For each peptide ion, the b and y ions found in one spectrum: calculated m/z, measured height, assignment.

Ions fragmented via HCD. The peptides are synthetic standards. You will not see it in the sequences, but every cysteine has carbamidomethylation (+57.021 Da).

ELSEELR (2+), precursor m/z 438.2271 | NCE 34
175.119;60.1 y1 / 243.134;4.1 b2 / 288.203;4.8 y2 / 330.166;8.2 b3 / 373.706;7.2 y6++ / 417.246;37.3 y3 / 546.288;100.0 y4 / 633.320;1.7 y5
746.404;89.9 y6

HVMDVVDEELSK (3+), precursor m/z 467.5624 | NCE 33
147.113;18.3 y1 / 234.145;38.2 y2 / 237.135;50.9 b2 / 347.229;18.8 y3 / 368.175;7.3 b3 / 476.271;14.4 y4 / 483.202;100.0 b4 / 582.270;61.5 b5
584.271;6.5 b10++ / 605.314;15.8 y5 / 681.339;4.5 b6 / 720.341;71.7 y6 / 819.409;9.5 y7

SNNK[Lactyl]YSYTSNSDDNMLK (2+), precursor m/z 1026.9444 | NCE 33
147.113;13.7 y1 / 202.082;37.8 b2 / 260.197;14.6 y2 / 316.125;27.6 b3 / 391.237;12.0 y3 / 505.280;21.3 y4 / 516.241;58.2 b4 / 620.307;20.5 y5
822.366;16.8 y7 / 936.409;20.1 y8 / 983.428;100.0 y16++ / 1023.441;47.7 y9 / 1124.489;46.8 y10 / 1287.552;30.7 y11 / 1374.584;87.4 y12 / 1537.647;41.2 y13
1737.764;8.2 y14

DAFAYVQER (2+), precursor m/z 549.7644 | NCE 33
175.119;45.5 y1 / 187.071;26.6 b2 / 304.162;5.8 y2 / 334.140;29.2 b3 / 347.680;3.3 y5++ / 405.177;12.1 b4 / 432.220;20.0 y3 / 531.289;46.7 y4
694.352;96.8 y5 / 765.389;100.0 y6 / 912.457;26.0 y7

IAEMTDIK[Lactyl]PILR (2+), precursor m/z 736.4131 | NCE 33
175.119;38.0 y1 / 185.128;100.0 b2 / 288.203;9.2 y2 / 314.171;45.8 b3 / 401.287;2.9 y3 / 445.212;4.7 b4 / 498.340;80.9 y4 / 649.357;2.0 b11++
661.286;3.9 b6 / 698.456;66.6 y5 / 811.540;56.8 y6 / 926.567;65.4 y7 / 1027.615;85.5 y8 / 1158.655;47.5 y9 / 1287.698;30.1 y10 / 1358.735;17.0 y11

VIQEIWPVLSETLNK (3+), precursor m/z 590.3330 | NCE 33
147.113;88.2 y1 / 213.160;33.8 b2 / 261.156;100.0 y2 / 341.218;47.9 b3 / 374.240;15.9 y3 / 470.261;64.2 b4 / 475.287;22.2 y4 / 500.787;16.9 y9++
583.345;31.9 b5 / 604.330;20.0 y5 / 691.362;72.4 y6 / 769.424;40.8 b6 / 804.446;79.1 y7 / 903.515;14.9 y8 / 1000.567;36.5 y9

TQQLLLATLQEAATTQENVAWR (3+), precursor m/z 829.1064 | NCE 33
175.119;58.2 y1 / 230.114;63.5 b2 / 358.172;46.3 b3 / 361.198;43.6 y2 / 432.235;55.8 y3 / 471.256;40.3 b4 / 531.304;14.4 y4 / 584.340;34.2 b5
645.347;33.9 y5 / 697.424;35.2 b6 / 768.461;19.7 b7 / 774.389;49.0 y6 / 869.509;12.2 b8 / 902.448;58.6 y7 / 1003.496;70.7 y8 / 1104.543;100.0 y9
1175.580;81.4 y10 / 1246.617;45.4 y11 / 1375.660;38.1 y12 / 1503.719;14.4 y13

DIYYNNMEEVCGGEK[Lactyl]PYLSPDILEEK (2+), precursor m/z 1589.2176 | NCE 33
518.282;28.9 y4 / 843.446;97.3 y7 / 930.478;100.0 y8 / 1303.678;80.5 y11

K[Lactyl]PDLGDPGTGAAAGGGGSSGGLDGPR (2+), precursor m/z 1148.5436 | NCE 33
175.119;16.9 y1 / 298.176;27.5 b2 / 329.193;72.9 y3 / 413.203;42.3 b3 / 526.287;14.5 b4 / 698.336;60.4 b6 / 799.880;22.0 y20++ / 1016.476;10.2 y12
1073.497;24.4 y13 / 1144.534;15.0 y14 / 1215.571;28.5 y15 / 1343.630;13.6 y17 / 1444.677;10.2 y18 / 1598.752;100.0 y20 / 1770.800;12.2 y22

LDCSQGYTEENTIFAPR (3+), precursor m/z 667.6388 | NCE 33
172.108;1.4 y3++ / 175.119;21.3 y1 / 229.118;9.9 b2 / 272.172;22.4 y2 / 343.209;26.0 y3 / 389.149;9.3 b3 / 476.181;1.7 b4 / 490.277;100.0 y4
603.361;38.8 y5 / 604.240;5.0 b5 / 661.261;5.4 b6 / 704.409;17.1 y6 / 763.368;1.9 y13++ / 818.452;21.7 y7 / 824.324;5.2 b7 / 925.372;2.6 b8
947.495;12.4 y8 / 1054.415;1.7 b9 / 1076.537;7.0 y9 / 1177.585;4.4 y10 / 1183.457;1.5 b10

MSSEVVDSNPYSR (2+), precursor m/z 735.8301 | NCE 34
175.119;22.3 y1 / 219.080;9.7 b2 / 262.151;5.7 y2 / 306.112;4.2 b3 / 425.214;2.2 y3 / 435.154;15.7 b4 / 522.267;25.0 y4 / 534.223;6.5 b5
636.310;9.0 y5 / 723.342;49.9 y6 / 838.369;65.1 y7 / 937.437;100.0 y8 / 1036.506;39.8 y9 / 1165.548;11.6 y10 / 1252.580;18.9 y11 / 1339.612;10.1 y12

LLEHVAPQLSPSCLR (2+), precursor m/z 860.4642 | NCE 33
175.119;29.1 y1 / 227.175;4.8 b2 / 493.277;25.5 b4 / 592.345;22.4 b5 / 593.335;4.6 b11++ / 663.382;21.5 b6 / 719.350;8.3 y6 / 1057.546;100.0 y9
1128.583;88.7 y10 / 1227.651;32.0 y11 / 1364.710;5.2 y12

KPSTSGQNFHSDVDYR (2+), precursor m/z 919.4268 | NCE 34
175.119;24.3 y1 / 226.155;10.4 b2 / 338.182;100.0 y2 / 552.278;12.0 y4 / 754.337;10.6 y6 / 855.379;34.5 y15++ / 891.396;8.0 y7 / 1152.507;8.4 y9
1286.576;9.5 b12 / 1500.671;13.1 b14 / 1612.699;11.6 y14